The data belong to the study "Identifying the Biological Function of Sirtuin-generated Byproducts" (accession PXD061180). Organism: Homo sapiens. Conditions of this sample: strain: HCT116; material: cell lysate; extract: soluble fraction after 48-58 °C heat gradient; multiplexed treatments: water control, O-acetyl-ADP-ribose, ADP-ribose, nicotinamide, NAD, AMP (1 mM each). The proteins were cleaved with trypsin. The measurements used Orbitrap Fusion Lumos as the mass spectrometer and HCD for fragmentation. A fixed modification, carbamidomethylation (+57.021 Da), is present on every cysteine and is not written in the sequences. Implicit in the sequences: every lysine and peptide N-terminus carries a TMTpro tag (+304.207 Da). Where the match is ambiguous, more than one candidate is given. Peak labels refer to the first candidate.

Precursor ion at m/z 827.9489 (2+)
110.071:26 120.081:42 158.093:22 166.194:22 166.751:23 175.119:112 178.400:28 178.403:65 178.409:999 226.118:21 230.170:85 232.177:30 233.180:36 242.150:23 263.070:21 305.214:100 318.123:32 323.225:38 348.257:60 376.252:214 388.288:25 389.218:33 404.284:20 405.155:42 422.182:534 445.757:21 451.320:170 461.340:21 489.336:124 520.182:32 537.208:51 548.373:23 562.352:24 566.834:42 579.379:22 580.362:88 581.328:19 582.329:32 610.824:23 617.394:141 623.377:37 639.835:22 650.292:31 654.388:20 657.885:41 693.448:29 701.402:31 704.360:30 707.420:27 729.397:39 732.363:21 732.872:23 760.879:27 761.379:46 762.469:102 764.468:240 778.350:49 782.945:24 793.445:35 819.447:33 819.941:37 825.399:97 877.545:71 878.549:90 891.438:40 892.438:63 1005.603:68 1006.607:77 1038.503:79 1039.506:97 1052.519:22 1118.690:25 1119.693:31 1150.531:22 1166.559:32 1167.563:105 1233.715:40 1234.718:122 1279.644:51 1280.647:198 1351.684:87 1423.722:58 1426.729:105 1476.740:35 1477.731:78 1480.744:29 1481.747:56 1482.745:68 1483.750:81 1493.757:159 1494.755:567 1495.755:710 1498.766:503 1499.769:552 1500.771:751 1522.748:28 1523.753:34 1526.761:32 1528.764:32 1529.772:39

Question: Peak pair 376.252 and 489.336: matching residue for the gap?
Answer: For a gap of 113.084, the match is leucine or isoleucine (L/I), with residue mass 113.084.

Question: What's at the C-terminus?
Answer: Arginine, written R.

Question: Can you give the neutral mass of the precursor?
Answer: Mass (neutral) 1653.883 Da, computed as (m/z − 1.00728) × 2.

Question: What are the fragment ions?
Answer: 175.119 y1, 422.182 y3, 537.208 y4, 650.292 y5, 778.350 y6, 891.438 y7, 1038.503 y8, 1166.559 y9, 1279.644 y10, 376.252 b1, 489.336 b2, 617.394 b3, 764.468 b4, 877.545 b5, 1005.603 b6, 1118.690 b7, 1233.715 b8, 158.093 y1-NH3, 318.123 y2-NH3, 405.155 y3-NH3, 520.182 y4-NH3, 348.257 a1, 461.340 a2, 389.218 internal LQF, 120.081 imm F, 305.214 intact tag, 1006.607 b6 isotope, 1039.506 y8 isotope, 1119.693 b7 isotope

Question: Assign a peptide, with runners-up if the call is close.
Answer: ALQFLQIDSCR
P(correct): 0.99
Other candidates: -